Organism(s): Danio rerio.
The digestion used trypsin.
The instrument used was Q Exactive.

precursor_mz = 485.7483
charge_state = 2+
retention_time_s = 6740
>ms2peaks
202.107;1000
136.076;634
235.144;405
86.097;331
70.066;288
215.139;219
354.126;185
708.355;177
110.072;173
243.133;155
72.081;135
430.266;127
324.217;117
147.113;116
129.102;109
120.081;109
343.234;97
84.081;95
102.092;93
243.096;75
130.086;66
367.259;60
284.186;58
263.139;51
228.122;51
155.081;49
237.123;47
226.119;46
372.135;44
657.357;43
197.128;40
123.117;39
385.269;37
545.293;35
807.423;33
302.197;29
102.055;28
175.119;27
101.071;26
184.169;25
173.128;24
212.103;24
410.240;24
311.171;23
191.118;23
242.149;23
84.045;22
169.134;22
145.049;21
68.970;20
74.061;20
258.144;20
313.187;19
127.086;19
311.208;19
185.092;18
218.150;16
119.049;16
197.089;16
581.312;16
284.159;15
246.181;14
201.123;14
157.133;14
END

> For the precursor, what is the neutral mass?
The calculation (m/z − 1.00728) × 2 returns 969.482 Da.

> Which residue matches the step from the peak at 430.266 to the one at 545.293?
Here the gap is 115.027, a match for aspartate (D) with its residue mass of 115.027.

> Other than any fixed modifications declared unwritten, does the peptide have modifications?
No, there is none to report.

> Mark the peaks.
147.113 → y1 +K
246.181 → y2 +V
343.234 → y3 +P
430.266 → y4 +S
545.293 → y5 +D
708.355 → y6 +Y
807.423 → y7 +V
263.139 → b2 +YV
129.102 → y1-18
130.086 → y1-17
235.144 → a2
284.159 → internal SPV
70.066 → P immonium
72.081 → V immonium
84.081 → K-17 immonium
136.076 → Y immonium

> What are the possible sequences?
YVYDSPVK
P(correct): 0.99

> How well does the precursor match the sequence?
Expected m/z 485.7477; deviation +1.3 ppm.

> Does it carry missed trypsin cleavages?
There are none.